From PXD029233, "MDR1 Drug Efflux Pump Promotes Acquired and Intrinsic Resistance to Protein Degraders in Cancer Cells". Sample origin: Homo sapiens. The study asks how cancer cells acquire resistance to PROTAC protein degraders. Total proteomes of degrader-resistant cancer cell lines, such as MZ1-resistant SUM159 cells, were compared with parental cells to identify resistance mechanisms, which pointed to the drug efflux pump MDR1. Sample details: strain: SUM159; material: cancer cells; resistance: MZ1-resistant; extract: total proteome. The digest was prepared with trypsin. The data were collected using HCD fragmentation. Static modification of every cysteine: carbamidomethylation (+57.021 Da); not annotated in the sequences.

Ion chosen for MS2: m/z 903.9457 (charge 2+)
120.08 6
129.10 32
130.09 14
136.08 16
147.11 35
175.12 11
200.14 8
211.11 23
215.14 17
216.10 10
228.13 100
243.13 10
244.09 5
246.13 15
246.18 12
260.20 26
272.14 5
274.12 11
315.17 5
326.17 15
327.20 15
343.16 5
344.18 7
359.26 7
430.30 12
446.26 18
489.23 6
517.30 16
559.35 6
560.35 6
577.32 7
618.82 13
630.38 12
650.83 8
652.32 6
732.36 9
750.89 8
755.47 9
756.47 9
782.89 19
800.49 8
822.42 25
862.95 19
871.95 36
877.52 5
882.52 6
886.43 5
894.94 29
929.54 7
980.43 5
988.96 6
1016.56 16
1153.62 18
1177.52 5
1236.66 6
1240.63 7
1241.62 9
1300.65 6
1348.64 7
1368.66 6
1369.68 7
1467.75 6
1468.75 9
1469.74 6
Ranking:
* EITYM[Oxidation]HSEGILAGELK | 0.90
Modified residues: oxidation on M5; Molecular formula: C79H127N19O27S; Theoretical neutral mass: 1805.8870 Da; Share of listed intensity explained: 49%; Backbone bonds with an ion: 12 of 15; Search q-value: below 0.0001; Measured neutral mass: 1805.877 Da; Stretches of unproven order: E1-I2, G9-I10, G13-E14
Assigned peaks:
129.10  y1-H2O
130.09  y1-NH3
136.08  immonium Y
147.11  y1
215.14  a2
243.13  b2
260.20  y2
326.17  b3-H2O
344.18  b3
446.26  y4
489.23  b4-H2O
517.30  y5
577.32  y11++
630.38  y6
650.83  y12++
732.36  y13++
750.89  y14-CH4SO++
782.89  y14++
800.49  y8
871.95  precursor-CH4SO++
894.94  precursor-H2O++
929.54  y9
1016.56  y10
1153.62  y11
1177.52  b10
1236.66  y12-CH4SO
1300.65  y12